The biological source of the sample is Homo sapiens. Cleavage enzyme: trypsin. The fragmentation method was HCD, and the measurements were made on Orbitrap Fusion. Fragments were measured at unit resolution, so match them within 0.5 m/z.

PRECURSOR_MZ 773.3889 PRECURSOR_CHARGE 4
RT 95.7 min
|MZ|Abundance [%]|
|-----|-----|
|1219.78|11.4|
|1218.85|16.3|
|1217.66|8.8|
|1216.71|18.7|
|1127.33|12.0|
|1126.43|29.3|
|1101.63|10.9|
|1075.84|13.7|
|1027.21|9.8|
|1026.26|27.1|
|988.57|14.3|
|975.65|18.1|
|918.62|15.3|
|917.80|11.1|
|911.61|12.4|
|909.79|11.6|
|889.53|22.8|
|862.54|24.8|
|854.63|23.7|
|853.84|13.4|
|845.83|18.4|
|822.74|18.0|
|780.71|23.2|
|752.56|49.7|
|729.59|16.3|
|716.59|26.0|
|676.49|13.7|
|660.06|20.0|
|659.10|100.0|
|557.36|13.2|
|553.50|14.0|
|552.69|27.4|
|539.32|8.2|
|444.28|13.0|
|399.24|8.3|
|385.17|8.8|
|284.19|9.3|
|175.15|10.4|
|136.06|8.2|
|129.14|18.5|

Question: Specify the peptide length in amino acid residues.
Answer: Length: 29 residues.

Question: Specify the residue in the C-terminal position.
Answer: Residue: arginine (R).

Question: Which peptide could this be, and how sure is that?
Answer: {"ASGDLIPWTVSEQFQDPDFGGLSGGRVVR": "confident"}

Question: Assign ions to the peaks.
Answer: 175.15 y1+, 659.10 y13++, 716.59 y14++, 780.71 y15++, 853.84 y16++, 917.80 y17++, 1026.26 y19++, 1075.84 y20++, 1126.43 y21++, 444.28 b5+, 557.36 b6+, 539.32 b6-H2O+